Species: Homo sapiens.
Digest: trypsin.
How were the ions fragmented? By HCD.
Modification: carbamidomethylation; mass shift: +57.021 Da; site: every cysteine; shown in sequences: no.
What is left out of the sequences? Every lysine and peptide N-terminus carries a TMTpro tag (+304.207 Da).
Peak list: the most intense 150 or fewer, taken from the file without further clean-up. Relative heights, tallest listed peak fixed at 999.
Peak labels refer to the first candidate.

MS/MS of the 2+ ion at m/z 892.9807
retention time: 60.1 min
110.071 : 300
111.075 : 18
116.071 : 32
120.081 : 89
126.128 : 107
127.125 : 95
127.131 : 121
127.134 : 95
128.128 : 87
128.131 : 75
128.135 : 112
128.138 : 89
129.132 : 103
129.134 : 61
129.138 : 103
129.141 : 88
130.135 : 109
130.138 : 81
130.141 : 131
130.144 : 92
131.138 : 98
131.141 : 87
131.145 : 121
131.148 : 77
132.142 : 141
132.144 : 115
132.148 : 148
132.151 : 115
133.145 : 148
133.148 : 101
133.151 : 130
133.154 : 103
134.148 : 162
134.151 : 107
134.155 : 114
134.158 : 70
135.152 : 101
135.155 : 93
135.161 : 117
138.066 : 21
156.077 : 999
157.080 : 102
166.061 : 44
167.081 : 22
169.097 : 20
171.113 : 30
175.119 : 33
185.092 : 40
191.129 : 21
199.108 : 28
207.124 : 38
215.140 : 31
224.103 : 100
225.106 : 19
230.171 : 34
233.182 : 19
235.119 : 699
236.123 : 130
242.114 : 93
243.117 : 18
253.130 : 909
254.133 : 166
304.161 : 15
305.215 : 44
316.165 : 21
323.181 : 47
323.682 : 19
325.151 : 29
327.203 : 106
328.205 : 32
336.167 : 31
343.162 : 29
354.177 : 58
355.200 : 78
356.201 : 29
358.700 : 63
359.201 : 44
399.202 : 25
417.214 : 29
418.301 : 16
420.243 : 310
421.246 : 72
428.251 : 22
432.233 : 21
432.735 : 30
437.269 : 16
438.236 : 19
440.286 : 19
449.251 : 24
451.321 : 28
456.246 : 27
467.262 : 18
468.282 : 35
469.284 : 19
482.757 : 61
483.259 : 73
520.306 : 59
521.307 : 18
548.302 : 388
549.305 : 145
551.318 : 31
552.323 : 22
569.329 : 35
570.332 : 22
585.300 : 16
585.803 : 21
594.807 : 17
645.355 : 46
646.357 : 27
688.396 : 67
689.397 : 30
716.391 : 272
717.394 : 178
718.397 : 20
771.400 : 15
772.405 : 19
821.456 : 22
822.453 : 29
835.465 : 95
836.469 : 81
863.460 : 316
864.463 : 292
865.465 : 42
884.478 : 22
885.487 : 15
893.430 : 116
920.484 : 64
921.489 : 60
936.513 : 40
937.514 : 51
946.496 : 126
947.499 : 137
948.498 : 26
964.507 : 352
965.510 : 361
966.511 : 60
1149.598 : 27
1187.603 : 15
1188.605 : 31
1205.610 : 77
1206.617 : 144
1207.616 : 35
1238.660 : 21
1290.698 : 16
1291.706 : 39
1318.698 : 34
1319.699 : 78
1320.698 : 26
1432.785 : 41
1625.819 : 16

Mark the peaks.
156.077 = y1+ +H | 253.130 = y2+ +P | 354.177 = y3+ +T | 467.262 = y4+ +L | 821.456 = y8+ | 420.243 = b1+ +D | 548.302 = b2+ +Q | 645.355 = b3+ +P | 716.391 = b4+ +A | 863.460 = b5+ +F | 964.507 = b6+ +T | 1205.610 = b9+ +PSG | 1318.698 = b10+ +I | 138.066 = y1-H2O+ | 235.119 = y2-H2O+ | 336.167 = y3-H2O+ | 449.251 = y4-H2O+ | 946.496 = b6-H2O+ | 1187.603 = b9-H2O+ | 520.306 = a2+ | 688.396 = a4+ | 835.465 = a5+ | 936.513 = a6+ | 1290.698 = a10+ | 167.081 = int PS-H2O | 169.097 = int PA | 171.113 = int GI | 185.092 = int PS | 199.108 = int TP | 215.140 = int LT | 224.103 = int PSG-H2O | 242.114 = int PSG | 316.165 = int PAF | 343.162 = int TPSG | 355.200 = int PSGI | 417.214 = int PAFT | 468.282 = int PSGIL | 569.329 = int PSGILT | 110.071 = immonium H | 120.081 = immonium F | 305.215 = tag ion | 126.128 = reporter | 127.125 = reporter | 127.131 = reporter | 127.134 = reporter | 128.128 = reporter | 128.131 = reporter | 128.135 = reporter | 128.138 = reporter | 129.132 = reporter | 129.134 = reporter | 129.138 = reporter | 129.141 = reporter | 130.135 = reporter | 130.138 = reporter | 130.141 = reporter | 130.144 = reporter | 131.138 = reporter | 131.141 = reporter | 131.145 = reporter | 131.148 = reporter | 132.142 = reporter | 132.144 = reporter | 132.148 = reporter | 132.151 = reporter | 133.145 = reporter | 133.148 = reporter | 133.151 = reporter | 133.154 = reporter | 134.148 = reporter | 134.151 = reporter | 134.155 = reporter | 134.158 = reporter | 135.152 = reporter | 135.155 = reporter | 135.161 = reporter | 111.075 = immonium H isotope | 157.080 = y1+ isotope | 225.106 = int PSG-H2O isotope | 236.123 = y2-H2O+ isotope | 243.117 = int PSG isotope | 254.133 = y2+ isotope | 356.201 = int PSGI isotope | 421.246 = b1+ isotope | 469.284 = int PSGIL isotope | 521.307 = a2+ isotope | 549.305 = b2+ isotope | 570.332 = int PSGILT isotope | 646.357 = b3+ isotope | 689.397 = a4+ isotope | 717.394 = b4+ isotope | 718.397 = b4+ 2nd isotope | 836.469 = a5+ isotope | 864.463 = b5+ isotope | 865.465 = b5+ 2nd isotope | 947.499 = b6-H2O+ isotope | 948.498 = b6-H2O+ 2nd isotope | 965.510 = b6+ isotope | 966.511 = b6+ 2nd isotope

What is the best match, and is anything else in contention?
DQPAFTPSGILTPH
Match probability: 99%
Close rivals: -

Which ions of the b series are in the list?
b1, b2, b3, b4, b5, b6, b9 and b10.

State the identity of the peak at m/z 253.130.
That peak, m/z 253.130, is y2+: the last 2 residues (PH), charge 1+.

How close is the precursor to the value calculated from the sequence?
Theory gives m/z 892.9787; the error is then +2.2 ppm.